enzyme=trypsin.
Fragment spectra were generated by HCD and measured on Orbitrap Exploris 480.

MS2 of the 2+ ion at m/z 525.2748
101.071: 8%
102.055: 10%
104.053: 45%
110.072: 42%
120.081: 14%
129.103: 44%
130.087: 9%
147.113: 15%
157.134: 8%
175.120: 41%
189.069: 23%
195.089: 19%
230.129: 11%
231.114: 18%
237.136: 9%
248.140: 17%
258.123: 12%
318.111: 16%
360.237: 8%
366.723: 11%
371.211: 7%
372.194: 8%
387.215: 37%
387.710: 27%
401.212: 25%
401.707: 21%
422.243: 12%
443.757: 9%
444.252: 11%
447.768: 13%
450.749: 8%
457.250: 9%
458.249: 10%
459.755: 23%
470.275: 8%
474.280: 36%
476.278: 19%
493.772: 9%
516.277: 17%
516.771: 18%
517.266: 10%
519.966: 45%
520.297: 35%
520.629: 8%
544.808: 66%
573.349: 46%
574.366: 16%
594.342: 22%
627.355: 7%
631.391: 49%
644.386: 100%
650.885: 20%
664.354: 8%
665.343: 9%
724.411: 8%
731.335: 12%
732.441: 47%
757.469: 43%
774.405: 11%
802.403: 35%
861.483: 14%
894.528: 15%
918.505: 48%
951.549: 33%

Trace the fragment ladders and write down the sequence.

Precursor m/z = 525.2748, charge = 2+, neutral mass = 1048.535 Da.

The y ions, taken from the C-terminus, build up from water plus a proton (19.018):
y1 175.120: +156.102 = R
y ion 574.366: +399.246 = a gap (residues unknown)
y ion 631.391: +57.025 = G
y ion 732.441: +101.050 = T
y ion 861.483: +129.042 = E
y ion 918.505: +57.022 = G
Beyond the last y ion, up to the whole peptide (MH+): 131.04 = M

b series, N-terminal end first, starting from the mass of a proton (1.007):
b2 189.069: +188.062 = a gap (could be G + M, or S + T, in either order)
b3 318.111: +129.042 = E

From these steps alone: MGETG<gap 399.246>R.

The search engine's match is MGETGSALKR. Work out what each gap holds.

399.246: SALK, 399.248 by calculation
The peptide's calculated mass is 1048.534 Da.

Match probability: 99%
Ion assignments: y1 = 175.120, y5 = 574.366, y6 = 631.391, y7 = 732.441, y7²⁺ = 366.723, y8 = 861.483, y9 = 918.505, y9²⁺ = 459.755, b2 = 189.069, b3 = 318.111, y8-H2O²⁺ = 422.243, y9-H2O²⁺ = 450.749, imm(E) = 102.055, imm(M) = 104.053